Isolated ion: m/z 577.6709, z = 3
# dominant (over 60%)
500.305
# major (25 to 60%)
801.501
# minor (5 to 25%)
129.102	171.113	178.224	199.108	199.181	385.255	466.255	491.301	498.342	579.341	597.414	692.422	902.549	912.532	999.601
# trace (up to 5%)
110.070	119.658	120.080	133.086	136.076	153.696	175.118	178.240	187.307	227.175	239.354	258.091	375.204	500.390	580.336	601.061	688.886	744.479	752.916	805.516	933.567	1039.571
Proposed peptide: LLQDTVQQLLLPHGR - high
Formula: C77H131N23O22
Precursor mass error: +4.0 ppm
Share of listed intensity explained: 24%
Cleavages seen: 8 of 14
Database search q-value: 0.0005
Protein: Telomerase protein component 1 (Tep1, P97499)
Position in protein: 1157-1171
Assigned peaks:
110.070 immonium H
175.118 y1
199.181 a2
227.175 b2
466.255 y4
579.341 y5
688.886 y12++
692.422 y6
752.916 y13++
805.516 y7
933.567 y8
1039.571 b9

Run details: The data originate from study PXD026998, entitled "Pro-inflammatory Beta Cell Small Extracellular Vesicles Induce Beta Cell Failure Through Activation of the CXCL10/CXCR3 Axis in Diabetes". Sample from Mus musculus. Recorded for this sample: strain: MIN6; material: small extracellular vesicles from beta cells. Cleaved with trypsin. Acquired on Orbitrap Fusion Lumos with HCD.